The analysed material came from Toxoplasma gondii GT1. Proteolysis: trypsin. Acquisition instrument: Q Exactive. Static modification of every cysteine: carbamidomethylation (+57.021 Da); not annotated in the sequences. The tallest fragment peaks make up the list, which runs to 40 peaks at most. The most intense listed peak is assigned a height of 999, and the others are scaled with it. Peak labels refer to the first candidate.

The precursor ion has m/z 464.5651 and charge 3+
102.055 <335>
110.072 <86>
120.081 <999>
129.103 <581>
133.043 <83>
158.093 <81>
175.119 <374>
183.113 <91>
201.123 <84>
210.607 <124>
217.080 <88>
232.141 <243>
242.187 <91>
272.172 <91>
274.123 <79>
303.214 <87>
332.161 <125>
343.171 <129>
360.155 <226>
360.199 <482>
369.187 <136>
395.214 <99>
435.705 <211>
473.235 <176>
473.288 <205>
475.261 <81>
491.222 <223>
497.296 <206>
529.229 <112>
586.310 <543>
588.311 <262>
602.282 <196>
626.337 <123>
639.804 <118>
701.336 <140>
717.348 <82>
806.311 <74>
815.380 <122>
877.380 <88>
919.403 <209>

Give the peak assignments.
175.119 y1 | 232.141 y2 | 360.199 y3 | 473.288 y4 | 588.311 y5 | 717.348 y6 | 877.380 y7 | 639.804 y10^2+ | 242.187 b2 | 919.403 b7 | 158.093 y1-NH3 | 343.171 y3-NH3 | 497.296 b4-H2O | 102.055 Imm-E | 133.043 Imm-C(cam)

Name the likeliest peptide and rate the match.
* IKLCCEDIQGR [99%]

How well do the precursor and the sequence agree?
The mass error is +2.7 ppm, as the calculated m/z is 464.5638.

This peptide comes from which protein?
Small ribosomal subunit protein eS1 (TGGT1_232710, A0A125YZM8), residues 84 to 94.

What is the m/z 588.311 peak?
The peak at m/z 588.311 comes from y5, that is, the last 5 residues (DIQGR), charge 1+.